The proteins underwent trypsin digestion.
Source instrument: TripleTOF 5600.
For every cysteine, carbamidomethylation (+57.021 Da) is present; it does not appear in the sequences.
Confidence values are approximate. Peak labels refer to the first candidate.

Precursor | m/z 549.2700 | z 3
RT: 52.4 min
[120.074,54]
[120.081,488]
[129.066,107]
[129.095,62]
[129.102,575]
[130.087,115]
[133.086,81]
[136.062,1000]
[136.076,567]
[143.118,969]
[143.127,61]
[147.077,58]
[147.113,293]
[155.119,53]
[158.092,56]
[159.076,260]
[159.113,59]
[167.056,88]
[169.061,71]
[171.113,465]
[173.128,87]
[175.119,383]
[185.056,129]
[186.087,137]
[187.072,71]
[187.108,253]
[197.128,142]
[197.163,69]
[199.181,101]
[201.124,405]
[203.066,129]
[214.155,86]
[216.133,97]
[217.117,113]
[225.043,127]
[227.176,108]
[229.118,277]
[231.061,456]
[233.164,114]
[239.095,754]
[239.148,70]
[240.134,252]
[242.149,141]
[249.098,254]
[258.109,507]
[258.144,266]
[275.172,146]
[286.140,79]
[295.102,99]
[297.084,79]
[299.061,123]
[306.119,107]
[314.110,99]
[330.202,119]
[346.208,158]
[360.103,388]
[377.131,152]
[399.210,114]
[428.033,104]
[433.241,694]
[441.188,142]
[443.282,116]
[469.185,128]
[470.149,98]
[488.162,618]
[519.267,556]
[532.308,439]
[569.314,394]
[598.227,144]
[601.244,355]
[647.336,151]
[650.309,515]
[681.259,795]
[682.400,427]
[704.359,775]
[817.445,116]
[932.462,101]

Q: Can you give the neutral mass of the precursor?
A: 1644.788 Da, i.e. (m/z − 1.00728) × 3.

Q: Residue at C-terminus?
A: Lysine, K.

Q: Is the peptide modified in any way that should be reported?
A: No, none.

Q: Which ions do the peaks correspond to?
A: 129.102 y1-H2O | 130.087 y1-NH3 | 147.113 y1 | 203.066 a2 | 231.061 b2 | 258.144 y2-NH3 | 275.172 y2 | 286.140 internal DLG | 346.208 y3 | 360.103 b3 | 433.241 y4 | 470.149 b4-H2O | 488.162 b4 | 532.308 y5 | 601.244 b5 | 647.336 y6 | 704.359 y7 | 817.445 y8 | 932.462 y9

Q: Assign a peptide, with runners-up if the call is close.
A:
#1 DDEQILDLGDVSAQK | 99%

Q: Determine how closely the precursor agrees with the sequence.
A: From the calculated m/z, 549.2687, an error of +2.4 ppm follows.